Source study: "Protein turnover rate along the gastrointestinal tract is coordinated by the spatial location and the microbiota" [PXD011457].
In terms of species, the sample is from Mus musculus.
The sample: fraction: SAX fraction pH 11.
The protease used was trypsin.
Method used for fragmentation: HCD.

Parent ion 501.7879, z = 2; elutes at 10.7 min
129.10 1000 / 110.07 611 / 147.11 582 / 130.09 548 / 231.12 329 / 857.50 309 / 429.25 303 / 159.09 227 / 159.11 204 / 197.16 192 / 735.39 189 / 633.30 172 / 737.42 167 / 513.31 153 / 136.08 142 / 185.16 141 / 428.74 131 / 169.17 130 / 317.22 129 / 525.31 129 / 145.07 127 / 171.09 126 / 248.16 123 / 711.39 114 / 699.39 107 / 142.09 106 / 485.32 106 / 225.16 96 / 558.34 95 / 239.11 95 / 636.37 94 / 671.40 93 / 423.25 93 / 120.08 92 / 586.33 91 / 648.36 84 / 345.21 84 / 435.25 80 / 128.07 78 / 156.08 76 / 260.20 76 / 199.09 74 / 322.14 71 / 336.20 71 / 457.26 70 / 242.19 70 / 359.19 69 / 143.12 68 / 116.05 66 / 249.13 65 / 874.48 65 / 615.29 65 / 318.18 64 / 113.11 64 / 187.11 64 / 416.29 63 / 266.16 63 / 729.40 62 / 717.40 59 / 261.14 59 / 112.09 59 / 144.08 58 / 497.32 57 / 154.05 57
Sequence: KHTGYVGLK
Confidence: probable
Mods: none; Formula: C46H75N13O12; Theoretical neutral mass: 1001.5658 Da; Share of listed intensity explained: 42%; Bonds covered: 7 of 8; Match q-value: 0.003; Protein match: Ubiquitin carboxyl-terminal hydrolase 7 (Usp7, Q6A4J8); Location: 210-218; Taxon: Mus musculus; Measured neutral mass: 1001.561 Da; Stretches of unproven order: G4-Y5
Assigned peaks: 147.11: y1, 260.20: y2, 317.22: y3, 416.29: y4, 636.37: y6, 737.42: y7, 874.48: y8, 266.16: b2, 428.74: b8^2, 129.10: y1-H2O, 130.09: y1-NH3, 242.19: y2-H2O, 249.13: b2-NH3, 322.14: internal TGY, 110.07: imm. H, 136.08: imm. Y